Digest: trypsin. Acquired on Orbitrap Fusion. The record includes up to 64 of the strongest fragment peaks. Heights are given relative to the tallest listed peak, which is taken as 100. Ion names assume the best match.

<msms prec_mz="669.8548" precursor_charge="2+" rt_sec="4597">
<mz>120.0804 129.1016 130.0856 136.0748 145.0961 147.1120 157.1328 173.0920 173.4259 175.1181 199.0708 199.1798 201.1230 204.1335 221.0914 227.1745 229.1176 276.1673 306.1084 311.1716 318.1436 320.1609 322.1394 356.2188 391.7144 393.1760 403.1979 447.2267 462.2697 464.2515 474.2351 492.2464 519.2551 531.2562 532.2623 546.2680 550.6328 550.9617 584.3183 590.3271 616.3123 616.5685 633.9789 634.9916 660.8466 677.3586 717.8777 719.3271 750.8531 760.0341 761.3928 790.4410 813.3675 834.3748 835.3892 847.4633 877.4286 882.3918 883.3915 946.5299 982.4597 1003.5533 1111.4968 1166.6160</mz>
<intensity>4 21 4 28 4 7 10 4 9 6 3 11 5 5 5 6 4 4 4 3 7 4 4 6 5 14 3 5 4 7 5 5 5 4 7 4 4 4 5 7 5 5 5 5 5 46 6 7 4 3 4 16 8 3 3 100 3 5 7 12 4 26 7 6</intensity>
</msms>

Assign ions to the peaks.
y1 +R at 175.1181, y2 +T at 276.1673, y5 +SNI at 590.3271, y6 +S at 677.3586, y7 +I at 790.4410, y8 +G at 847.4633, y9 +V at 946.5299, y10 +G at 1003.5533, y11 +Y at 1166.6160, b2 +AT at 173.0920, b4 +YG at 393.1760, b5 +V at 492.2464, b3-H2O at 318.1436, b5-H2O at 474.2351, b6-H2O at 531.2562, a2 at 145.0961, a5 at 464.2515, precursor-H2O^2 at 660.8466, int. IS at 201.1230, int. YG at 221.0914, int. YGV at 320.1609, int. TYG at 322.1394, Y immonium at 136.0748

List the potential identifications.
1. ATYGVGISSNITR, 99%

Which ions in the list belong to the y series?
y1, y2, y5, y6, y7, y8, y9, y10 and y11.

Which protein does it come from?
2-isopropylmalate synthase (leuA, A0A3E2VT96, Enterocloster citroniae), residues 528 to 540 (other genes whose proteins hold it: 1).

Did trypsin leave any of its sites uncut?
Zero.

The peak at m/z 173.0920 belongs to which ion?
The ion at m/z 173.0920 is b2, corresponding to the first 2 residues (AT), charge 1+.